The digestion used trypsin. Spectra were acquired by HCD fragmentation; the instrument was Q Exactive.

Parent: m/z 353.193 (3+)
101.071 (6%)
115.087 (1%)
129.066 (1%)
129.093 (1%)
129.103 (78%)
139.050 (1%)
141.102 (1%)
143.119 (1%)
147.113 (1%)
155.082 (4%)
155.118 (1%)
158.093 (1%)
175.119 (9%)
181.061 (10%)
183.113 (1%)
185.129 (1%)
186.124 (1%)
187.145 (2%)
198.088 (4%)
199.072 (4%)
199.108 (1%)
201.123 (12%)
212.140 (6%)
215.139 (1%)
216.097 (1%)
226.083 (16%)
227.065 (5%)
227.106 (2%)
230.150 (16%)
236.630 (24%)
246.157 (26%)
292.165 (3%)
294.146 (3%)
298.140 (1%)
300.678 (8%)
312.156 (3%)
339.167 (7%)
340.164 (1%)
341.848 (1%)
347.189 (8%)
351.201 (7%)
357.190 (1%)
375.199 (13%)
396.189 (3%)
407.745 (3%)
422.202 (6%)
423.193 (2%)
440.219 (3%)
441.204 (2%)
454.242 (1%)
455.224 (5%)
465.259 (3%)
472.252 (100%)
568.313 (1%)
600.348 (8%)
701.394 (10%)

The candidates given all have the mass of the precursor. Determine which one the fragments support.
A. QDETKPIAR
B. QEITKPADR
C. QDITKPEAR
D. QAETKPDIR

(C)

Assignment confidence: 99%
Peak assignments: 101.07 is a1, 158.09 is y1-17, 175.12 is y1, 187.15 is internal-IT-28, 212.14 is internal-TK-18, 215.14 is internal-IT, 216.10 is a2, 226.08 is b2-18, 227.07 is b2-17, 230.15 is internal-TK, 236.63 is y4^2, 246.16 is y2, 292.17 is y5-17^2, 298.14 is internal-PEA, 300.68 is y5^2, 339.17 is b3-18, 347.19 is parent-18^3, 351.20 is y6^2, 357.19 is y3-18, 375.20 is y3, 407.75 is y7^2, 440.22 is b4-18, 454.24 is y4-18, 455.22 is y4-17, 465.26 is y8^2, 472.25 is y4, 568.31 is b5-18, 600.35 is y5, 701.39 is y6